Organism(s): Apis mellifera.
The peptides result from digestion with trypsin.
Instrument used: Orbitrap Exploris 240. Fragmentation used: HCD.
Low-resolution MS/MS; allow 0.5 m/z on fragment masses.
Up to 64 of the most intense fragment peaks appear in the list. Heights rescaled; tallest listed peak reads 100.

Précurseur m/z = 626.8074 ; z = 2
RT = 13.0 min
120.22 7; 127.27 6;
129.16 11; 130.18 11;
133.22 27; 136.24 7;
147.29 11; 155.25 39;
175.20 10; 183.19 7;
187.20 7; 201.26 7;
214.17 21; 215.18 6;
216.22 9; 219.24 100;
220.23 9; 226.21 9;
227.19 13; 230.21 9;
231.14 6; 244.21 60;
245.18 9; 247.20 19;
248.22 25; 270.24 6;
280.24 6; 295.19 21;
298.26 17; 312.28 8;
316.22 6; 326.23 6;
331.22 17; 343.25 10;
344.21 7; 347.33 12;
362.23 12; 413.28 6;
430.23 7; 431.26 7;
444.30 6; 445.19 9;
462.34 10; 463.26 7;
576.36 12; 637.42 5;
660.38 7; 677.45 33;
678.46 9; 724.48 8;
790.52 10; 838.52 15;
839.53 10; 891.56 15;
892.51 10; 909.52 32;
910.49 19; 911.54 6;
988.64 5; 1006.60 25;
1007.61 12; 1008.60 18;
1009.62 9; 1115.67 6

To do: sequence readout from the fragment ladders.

Precursor m/z 626.8074, charge 2+, neutral mass 1251.600 Da.

In the y series, reading runs from the C-terminus and begins at water plus a proton (19.018):
y1 147.29: +128.27 = K/Q
y2 248.22: +100.93 = T
y3 347.33: +99.11 = V
y4 462.34: +115.01 = D
y6 677.45: +215.11 = a mass that would fit K/Q + S, or N + T
y7 790.52: +113.07 = L/I
y8 891.56: +101.04 = T
y9 1006.60: +115.04 = D
Subtract the last y ion from the whole peptide (MH+): 246.01 = a mass that would fit D + M, or F + V, or M(+15.99) + V

Series: b; read from: N-terminus; start: a proton (1.007):
b2 247.20: +246.19 = a mass that would fit D + M, or F + V, or M(+15.99) + V
b3 362.23: +115.03 = D
b4 463.26: +101.03 = T

From these steps alone: [gap 246.19]DTL[gap 215.11]DVT(K/Q). Any L could be I.

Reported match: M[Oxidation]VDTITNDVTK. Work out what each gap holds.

M[Oxidation]V accounts for the 246.19 gap (calc. 246.104).
TN accounts for the 215.11 gap (calc. 215.091).
The whole peptide comes to 1251.602 Da, against 1251.600 measured.

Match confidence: 99%
Peaks accounted for: 147.29: y1 | 248.22: y2 | 347.33: y3 | 462.34: y4 | 677.45: y6 | 790.52: y7 | 891.56: y8 | 1006.60: y9 | 247.20: b2 | 362.23: b3 | 463.26: b4 | 129.16: y1-H2O | 444.30: y4-H2O | 445.19: b4-H2O | 120.22: a1 | 219.24: a2 | 230.21: y2-H2O or b2-NH3 | 576.36: y5 or b5 | 678.46: y6 13C | 892.51: y8 13C | 1007.61: y9 13C